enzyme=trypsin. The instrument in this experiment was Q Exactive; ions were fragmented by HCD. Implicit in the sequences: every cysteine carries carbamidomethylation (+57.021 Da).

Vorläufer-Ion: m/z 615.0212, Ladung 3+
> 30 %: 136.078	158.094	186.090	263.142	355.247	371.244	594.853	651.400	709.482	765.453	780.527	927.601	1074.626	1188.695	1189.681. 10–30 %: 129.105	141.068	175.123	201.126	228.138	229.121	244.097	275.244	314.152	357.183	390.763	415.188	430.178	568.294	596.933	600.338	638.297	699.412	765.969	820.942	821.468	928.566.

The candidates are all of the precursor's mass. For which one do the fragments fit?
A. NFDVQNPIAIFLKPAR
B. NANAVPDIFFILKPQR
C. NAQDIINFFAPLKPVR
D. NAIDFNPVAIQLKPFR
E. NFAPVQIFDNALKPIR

C, NAQDIINFFAPLKPVR. b and y ion matches: 0 for A, 1 for B, 10 for C, 1 for D and 0 for E.

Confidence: secure, 99%
Peak assignments:
a2 158.094
y1 175.123
b2 186.090
DI-CO internal 201.126
IN internal 228.138
DI internal 229.121
QD internal 244.097
b3 314.152
y6++ 355.247
QDI internal 357.183
y3 371.244
y7++ 390.763
y10++ 594.853
y11++ 651.400
y12-NH3++ 699.412
y6 709.482
y13++ 765.453
y7 780.527
y8 927.601
y10 1188.695